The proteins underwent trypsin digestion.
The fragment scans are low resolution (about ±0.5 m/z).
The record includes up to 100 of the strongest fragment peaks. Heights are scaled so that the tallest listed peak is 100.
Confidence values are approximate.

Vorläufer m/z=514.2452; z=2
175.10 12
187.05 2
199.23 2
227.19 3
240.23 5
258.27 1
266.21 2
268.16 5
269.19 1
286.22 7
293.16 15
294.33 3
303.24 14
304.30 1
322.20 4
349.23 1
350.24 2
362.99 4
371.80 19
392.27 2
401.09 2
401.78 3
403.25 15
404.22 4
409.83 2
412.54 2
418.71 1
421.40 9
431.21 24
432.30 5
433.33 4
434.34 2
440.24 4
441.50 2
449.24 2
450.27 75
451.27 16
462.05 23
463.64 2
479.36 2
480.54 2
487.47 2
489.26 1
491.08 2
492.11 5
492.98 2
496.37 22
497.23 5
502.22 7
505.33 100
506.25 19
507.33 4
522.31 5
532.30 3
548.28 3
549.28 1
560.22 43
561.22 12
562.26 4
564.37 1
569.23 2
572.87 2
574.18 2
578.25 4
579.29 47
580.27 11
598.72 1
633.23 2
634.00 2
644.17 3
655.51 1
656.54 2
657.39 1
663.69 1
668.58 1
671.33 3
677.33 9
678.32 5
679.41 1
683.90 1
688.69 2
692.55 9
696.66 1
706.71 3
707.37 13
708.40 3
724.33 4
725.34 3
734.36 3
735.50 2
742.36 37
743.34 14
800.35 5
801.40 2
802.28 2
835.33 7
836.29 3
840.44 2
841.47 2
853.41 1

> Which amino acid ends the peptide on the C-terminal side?
Arginine, R.

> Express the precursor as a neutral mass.
Neutral mass: 1026.476 Da; formula: (m/z − 1.00728) × 2.

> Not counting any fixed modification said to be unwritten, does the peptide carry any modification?
None to report.

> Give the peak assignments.
175.10 is y1, 187.05 is b2, 268.16 is b3-H2O, 303.24 is y2, 371.80 is y5++, 421.40 is y6++, 431.21 is b4-H2O, 449.24 is b4, 450.27 is y3, 451.27 is y3 isotope, 505.33 is p-H2O++, 560.22 is b5-H2O, 561.22 is b5-H2O isotope, 578.25 is b5, 579.29 is y4, 580.27 is y4 isotope, 707.37 is b6-H2O, 708.40 is b6-H2O isotope, 724.33 is y5-H2O, 742.36 is y5, 743.34 is y5 isotope, 835.33 is b7-H2O

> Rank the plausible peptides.
EGVYEFQR
Confidence in the match: 99%